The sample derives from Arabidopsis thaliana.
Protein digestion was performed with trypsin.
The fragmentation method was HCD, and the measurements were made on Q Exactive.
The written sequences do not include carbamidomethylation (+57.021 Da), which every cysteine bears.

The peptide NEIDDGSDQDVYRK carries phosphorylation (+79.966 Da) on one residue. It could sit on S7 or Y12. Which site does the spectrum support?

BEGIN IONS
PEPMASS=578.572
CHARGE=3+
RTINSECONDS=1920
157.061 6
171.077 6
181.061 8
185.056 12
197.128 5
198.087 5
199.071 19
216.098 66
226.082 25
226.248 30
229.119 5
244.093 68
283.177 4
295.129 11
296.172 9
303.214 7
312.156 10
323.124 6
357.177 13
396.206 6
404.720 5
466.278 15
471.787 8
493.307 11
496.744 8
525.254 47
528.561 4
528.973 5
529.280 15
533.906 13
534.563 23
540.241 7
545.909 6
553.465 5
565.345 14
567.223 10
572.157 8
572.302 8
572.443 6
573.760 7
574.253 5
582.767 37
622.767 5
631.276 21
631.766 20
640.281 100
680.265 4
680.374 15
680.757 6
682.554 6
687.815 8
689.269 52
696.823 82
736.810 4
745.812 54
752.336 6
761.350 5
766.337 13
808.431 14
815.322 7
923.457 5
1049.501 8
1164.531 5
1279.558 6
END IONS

The assignment to S7 agrees with y3 at 466.278, y4 at 565.345 and y5 at 680.374, while the assignment to Y12 does not. Site assignment: S7 (NEIDDGS[+79.9663]DQDVYRK).

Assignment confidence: 0.99
Labelled peaks: 303.21 -> y2; 466.28 -> y3; 565.35 -> y4; 283.18 -> y4^2; 680.37 -> y5; 808.43 -> y6; 404.72 -> y6^2; 923.46 -> y7; 689.27 -> y11^2; 745.81 -> y12^2; 244.09 -> b2; 357.18 -> b3; 396.21 -> y6-17^2; 496.74 -> y8-98^2; 1049.50 -> y9-98; 525.25 -> y9-98^2; 1164.53 -> y10-98; 582.77 -> y10-98^2; 1279.56 -> y11-98; 640.28 -> y11-98^2; 680.27 -> y11-18^2; 680.76 -> y11-17^2; 696.82 -> y12-98^2; 736.81 -> y12-18^2; 761.35 -> y13-98^2; 226.08 -> b2-18; 216.10 -> a2; 545.91 -> precursor-98^3; 229.12 -> int. ID